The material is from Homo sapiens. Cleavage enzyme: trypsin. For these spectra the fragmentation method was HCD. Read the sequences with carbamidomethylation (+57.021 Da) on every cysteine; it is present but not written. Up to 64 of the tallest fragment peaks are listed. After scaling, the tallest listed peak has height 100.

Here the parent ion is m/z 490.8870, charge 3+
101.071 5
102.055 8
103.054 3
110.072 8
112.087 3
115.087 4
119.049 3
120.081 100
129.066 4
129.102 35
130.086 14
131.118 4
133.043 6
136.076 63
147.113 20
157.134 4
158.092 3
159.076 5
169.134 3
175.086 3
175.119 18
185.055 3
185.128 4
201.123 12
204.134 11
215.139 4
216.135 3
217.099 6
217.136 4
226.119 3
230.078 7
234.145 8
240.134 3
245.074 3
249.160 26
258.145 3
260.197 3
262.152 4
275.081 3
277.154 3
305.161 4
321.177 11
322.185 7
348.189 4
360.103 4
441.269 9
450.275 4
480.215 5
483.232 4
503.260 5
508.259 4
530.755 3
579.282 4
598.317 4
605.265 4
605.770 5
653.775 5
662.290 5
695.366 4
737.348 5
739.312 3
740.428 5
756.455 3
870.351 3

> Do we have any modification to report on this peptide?
Yes (oxidation on M9).

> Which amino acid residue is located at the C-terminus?
K (lysine).

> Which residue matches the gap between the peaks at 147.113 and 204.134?
The separation is 57.021, consistent with glycine (G) at residue mass 57.021.

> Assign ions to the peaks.
- y1 +K, 147.113
- y2 +G, 204.134
- y4 +M[Oxidation]E, 480.215
- y6 +EK, 737.348
- y8^2 +DI, 483.232
- y10^2 +DE, 605.265
- y11^2 +N, 662.290
- y1-H2O, 129.102
- y1-NH3, 130.086
- b11-H2O^2, 653.775
- DED internal, 360.103
- immonium E, 102.055
- immonium F, 120.081
- y10^2 M+1, 605.770

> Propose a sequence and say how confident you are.
FNDEDIEKM[Oxidation]EGK (very high)

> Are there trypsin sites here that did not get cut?
The missed-cleavage count is 1, with no cut after K8.